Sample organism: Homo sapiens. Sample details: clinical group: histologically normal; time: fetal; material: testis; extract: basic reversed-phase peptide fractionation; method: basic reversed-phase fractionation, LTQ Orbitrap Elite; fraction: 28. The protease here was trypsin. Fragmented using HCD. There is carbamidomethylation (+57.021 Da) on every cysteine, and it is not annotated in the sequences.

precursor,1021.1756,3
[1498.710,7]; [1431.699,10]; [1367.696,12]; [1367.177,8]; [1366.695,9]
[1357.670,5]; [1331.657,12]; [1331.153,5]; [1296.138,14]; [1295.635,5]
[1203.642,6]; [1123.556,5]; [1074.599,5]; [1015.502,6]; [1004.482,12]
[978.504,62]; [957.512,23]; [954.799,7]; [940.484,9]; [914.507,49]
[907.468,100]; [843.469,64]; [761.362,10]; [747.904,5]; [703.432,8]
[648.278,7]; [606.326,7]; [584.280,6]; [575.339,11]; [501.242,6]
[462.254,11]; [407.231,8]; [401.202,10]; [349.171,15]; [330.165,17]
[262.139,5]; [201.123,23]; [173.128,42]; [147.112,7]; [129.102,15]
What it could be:
- SLEAASEKYSEKEDKYEEEIKLLSDK: 99%
Formula: C133H213N31O51
Precursor error: +0.8 ppm
Species: Homo sapiens
Order not fixed by the main ion series: S1-L2, S6-K8, Y9-D14, E18-I20
What each peak is: 173.13 is a2, 201.12 is b2, 330.17 is b3, 349.17 is y3, 129.10 is y1-18, 1296.14 is y21^2 13C, 1367.70 is y11 13C, 1331.66 is y22^2 13C, 462.25 is y4, 575.34 is y5, 401.20 is b4, 1366.70 is y11, 703.43 is y6, 147.11 is y1, 1015.50 is p-17^3, 1203.64 is y10, 1074.60 is y9, 1295.64 is y21^2, 262.14 is y2, 1123.56 is y18^2, 1357.67 is y23-18^2, 747.90 is y12^2, 1331.15 is y22^2